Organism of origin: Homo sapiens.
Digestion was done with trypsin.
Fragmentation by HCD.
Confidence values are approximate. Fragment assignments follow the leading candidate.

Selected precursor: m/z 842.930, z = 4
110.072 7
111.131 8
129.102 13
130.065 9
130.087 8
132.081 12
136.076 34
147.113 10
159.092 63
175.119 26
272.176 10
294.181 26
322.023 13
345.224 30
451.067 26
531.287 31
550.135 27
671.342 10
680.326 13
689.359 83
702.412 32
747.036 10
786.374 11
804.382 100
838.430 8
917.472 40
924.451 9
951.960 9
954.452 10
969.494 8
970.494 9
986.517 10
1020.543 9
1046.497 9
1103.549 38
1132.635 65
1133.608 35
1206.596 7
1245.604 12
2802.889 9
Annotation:
Imm-Y 136.076
Imm-W 159.092
y1 175.119
y3 345.224
y5 531.287
y7-H2O 671.342
y7 689.359
y8-H2O 786.374
y8 804.382
precursor-H2O 4+ 838.430
y9 917.472
y17 2+ 969.494
b18-H2O 2+ 986.517
b9 1020.543
y10 1103.549
Candidates, best first: {"GIKQVYMSLPQGEKVQ[+0.9840]AMYIWIDGTGEGLR": "75%", "GIKQVYMSLPQ[+0.9840]GEKVQAMYIWIDGTGEGLR": "10%"}
These differ only in where the modification sits.
Protein match: Glutamine synthetase (GLUL, P15104); Taxon: Homo sapiens